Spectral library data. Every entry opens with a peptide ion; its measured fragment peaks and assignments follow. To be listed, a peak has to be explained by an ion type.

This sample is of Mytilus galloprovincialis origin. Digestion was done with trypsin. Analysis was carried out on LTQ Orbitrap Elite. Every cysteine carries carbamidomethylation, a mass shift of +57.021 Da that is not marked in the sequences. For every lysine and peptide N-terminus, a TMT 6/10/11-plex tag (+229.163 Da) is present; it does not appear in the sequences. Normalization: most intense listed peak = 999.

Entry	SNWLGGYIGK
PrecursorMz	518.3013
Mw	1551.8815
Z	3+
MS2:
136.0754 | 999 = Imm-Y
433.2966 | 739 = y2
431.2449 | 591 = b2
230.1697 | 589 = tag ion
589.3300 | 460 = a3
617.3223 | 459 = b3
844.4473 | 340 = b6
546.3798 | 245 = y3
376.2761 | 155 = y1
787.4284 | 108 = b5
730.4135 | 100 = b4
403.2506 | 92 = a2
816.4520 | 82 = a6
$$$$
Confidence in the match: 99%